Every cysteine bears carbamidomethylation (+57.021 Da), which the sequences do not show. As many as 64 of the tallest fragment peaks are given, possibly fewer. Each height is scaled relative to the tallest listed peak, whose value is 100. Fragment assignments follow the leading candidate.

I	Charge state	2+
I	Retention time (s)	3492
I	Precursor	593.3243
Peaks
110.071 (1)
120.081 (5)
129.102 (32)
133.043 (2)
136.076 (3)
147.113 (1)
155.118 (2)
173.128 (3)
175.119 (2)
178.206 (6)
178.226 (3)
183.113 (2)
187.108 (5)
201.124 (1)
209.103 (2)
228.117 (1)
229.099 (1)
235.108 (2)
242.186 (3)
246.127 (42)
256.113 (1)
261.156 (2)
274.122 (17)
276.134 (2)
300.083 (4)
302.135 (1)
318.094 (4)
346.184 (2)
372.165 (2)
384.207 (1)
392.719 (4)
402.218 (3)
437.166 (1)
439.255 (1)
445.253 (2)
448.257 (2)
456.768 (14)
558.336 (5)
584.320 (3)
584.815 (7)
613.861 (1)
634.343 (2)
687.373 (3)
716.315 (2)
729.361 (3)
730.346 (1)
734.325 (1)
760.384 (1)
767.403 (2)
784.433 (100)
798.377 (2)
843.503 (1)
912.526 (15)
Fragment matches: y1 +R 175.119 | y3 +NG 346.184 | y4 +V 445.253 | y5 +L 558.336 | y6 +E 687.373 | y7 +P 784.433 | y7++ 392.719 | y8 +K 912.526 | y8++ 456.768 | b2 +CL 274.122 | b3 +K 402.218 | y7-NH3 767.403 | y8-NH3++ 448.257 | b2-H2O 256.113 | b3-H2O 384.207 | a1 133.043 | a2 246.127 | prec-H2O++ 584.320 | prec-NH3++ 584.815 | int LK 242.186 | int PELV 439.255
ID: CLKPELVNGR [0.50]; CLKPEIVNGR [0.50]
Neutral mass: 1184.634 Da

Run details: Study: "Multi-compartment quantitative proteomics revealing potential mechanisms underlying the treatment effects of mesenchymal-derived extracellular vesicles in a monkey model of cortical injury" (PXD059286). Sample from Macaca mulatta. The proteins were cleaved with trypsin. Tandem mass spectra were obtained on Orbitrap Fusion Lumos by means of HCD fragmentation.